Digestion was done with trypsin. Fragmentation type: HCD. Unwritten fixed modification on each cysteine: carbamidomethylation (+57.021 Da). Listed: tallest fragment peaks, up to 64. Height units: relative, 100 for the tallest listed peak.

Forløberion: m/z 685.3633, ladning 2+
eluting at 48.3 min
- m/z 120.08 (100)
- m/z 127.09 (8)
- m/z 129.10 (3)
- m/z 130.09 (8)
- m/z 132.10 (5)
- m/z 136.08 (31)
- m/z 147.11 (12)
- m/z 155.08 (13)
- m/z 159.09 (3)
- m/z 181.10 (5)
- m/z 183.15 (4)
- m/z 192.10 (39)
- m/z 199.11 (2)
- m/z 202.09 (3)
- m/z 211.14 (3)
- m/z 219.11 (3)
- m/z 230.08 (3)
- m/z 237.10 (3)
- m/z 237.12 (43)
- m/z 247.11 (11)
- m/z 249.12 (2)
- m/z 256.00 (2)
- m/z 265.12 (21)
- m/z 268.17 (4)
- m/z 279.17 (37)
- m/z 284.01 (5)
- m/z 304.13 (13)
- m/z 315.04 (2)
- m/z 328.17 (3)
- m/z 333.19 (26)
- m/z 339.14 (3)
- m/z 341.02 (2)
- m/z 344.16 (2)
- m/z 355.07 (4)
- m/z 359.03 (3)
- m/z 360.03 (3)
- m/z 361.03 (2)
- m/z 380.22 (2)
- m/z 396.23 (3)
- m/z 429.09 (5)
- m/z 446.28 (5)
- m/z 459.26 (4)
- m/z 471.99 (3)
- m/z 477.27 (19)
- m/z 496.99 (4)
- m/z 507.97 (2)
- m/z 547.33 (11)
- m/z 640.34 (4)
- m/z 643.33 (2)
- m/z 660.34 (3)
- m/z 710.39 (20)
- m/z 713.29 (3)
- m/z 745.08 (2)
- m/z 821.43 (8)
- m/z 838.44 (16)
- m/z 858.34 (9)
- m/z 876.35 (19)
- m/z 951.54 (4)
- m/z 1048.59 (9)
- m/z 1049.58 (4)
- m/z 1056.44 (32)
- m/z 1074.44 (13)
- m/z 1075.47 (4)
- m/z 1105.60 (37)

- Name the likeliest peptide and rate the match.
  YTGPLQYTIWK
Confidence in the match: high

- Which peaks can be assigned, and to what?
  127.09 int. GP-CO | 129.10 y1-H2O | 130.09 y1-NH3 | 136.08 imm Y | 147.11 y1 | 155.08 int. GP | 159.09 imm W | 183.15 int. PL-CO | 211.14 int. PL | 237.12 a2 | 247.11 b2-H2O | 265.12 b2 | 268.17 int. GPL | 304.13 b3-H2O | 333.19 y2 | 396.23 int. GPLQ | 446.28 y3 | 547.33 y4 | 660.34 b6 | 710.39 y5 | 821.43 y6-NH3 | 838.44 y6 | 951.54 y7 | 1048.59 y8 | 1105.60 y9